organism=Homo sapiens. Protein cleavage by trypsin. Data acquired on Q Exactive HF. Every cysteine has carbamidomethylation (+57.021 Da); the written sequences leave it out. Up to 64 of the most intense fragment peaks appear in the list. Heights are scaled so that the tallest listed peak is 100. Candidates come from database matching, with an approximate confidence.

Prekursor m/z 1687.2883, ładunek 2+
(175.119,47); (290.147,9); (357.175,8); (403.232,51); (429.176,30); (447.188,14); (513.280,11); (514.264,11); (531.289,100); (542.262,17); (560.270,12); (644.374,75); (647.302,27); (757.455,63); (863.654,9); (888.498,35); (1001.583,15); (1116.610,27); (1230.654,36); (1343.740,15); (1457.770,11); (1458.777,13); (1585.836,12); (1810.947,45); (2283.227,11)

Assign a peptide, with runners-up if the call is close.
1. QTFSISSM(ox)SENGYDPQQNLNDLMLLQLDR | 0.99

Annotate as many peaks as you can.
| m/z | ion |
|---|---|
| 175.119 | y1 |
| 290.147 | y2 |
| 403.232 | y3 |
| 531.289 | y4 |
| 644.374 | y5 |
| 757.455 | y6 |
| 888.498 | y7 |
| 1001.583 | y8 |
| 1116.610 | y9 |
| 1230.654 | y10 |
| 1343.740 | y11 |
| 1457.770 | y12 |
| 1585.836 | y13 |
| 1810.947 | y15 |
| 513.280 | y4-H2O |
| 514.264 | y4-NH3 |
| 447.188 | b4-NH3 |
| 560.270 | b5-NH3 |
| 647.302 | b6-NH3 |
| 357.175 | internal QLD |
| 1458.777 | y12 M+1 |

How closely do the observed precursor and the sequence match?
Theoretical m/z 1687.2874; mass error +0.5 ppm.

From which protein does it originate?
Azurocidin (AZU1, P20160), residues 95 to 123.